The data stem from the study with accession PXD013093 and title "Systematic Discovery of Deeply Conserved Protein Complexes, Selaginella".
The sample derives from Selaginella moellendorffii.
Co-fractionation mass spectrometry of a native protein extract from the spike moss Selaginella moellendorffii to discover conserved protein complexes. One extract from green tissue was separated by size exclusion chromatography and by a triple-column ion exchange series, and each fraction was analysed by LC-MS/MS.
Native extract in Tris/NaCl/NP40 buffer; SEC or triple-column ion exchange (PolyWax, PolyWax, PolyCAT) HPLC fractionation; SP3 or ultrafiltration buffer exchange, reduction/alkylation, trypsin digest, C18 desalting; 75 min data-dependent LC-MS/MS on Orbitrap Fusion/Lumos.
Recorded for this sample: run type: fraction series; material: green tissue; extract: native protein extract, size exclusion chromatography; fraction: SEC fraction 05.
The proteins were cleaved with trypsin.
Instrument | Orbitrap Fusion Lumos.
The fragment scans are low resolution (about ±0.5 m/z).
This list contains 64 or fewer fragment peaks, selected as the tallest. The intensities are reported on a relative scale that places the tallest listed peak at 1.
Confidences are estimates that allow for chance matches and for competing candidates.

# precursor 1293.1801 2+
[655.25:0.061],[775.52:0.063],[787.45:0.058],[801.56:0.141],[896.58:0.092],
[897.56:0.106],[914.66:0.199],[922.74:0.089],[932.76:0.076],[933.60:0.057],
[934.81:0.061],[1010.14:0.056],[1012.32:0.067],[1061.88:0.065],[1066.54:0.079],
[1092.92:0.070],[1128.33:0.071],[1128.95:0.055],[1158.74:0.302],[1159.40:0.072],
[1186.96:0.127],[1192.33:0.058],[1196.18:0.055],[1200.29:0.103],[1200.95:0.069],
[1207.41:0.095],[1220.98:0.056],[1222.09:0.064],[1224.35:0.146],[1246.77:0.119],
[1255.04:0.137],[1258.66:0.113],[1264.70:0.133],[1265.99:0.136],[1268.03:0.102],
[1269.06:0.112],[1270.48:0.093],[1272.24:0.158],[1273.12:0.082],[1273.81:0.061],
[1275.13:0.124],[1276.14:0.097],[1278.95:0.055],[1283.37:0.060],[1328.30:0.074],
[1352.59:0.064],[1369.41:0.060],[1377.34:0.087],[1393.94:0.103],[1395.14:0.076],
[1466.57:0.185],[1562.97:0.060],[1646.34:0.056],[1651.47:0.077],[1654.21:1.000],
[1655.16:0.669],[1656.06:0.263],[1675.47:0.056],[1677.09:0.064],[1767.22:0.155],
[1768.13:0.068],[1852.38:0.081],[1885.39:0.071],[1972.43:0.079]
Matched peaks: 1654.21 (y14) | 1655.16 (y14 isotope) | 914.66 (b9-H2O) | 1767.22 (y15) | 801.56 (b8-H2O) | 1264.70 (y11) | 1246.77 (y11-H2O) | 1393.94 (y12) | 922.74 (y8) | 1395.14 (y12 isotope) | 932.76 (b9) | 1768.13 (y15 isotope) | 775.52 (y7) | 1192.33 (y21++) | 933.60 (b9 isotope)
Putative peptide: TTELIGGFIPYEQTLFDTIASIR - 0.90
Modified residues: none
Elemental formula: C119H185N27O37
Theoretical neutral mass: 2584.3425 Da
Precursor error: +1.2 ppm
Intensity explained: 40%
Bonds covered: 7 of 22
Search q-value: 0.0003
From protein: Uncharacterized protein (SELMODRAFT_415559, D8RWI4)
Species: Selaginella moellendorffii
Observed mass: 2584.346 Da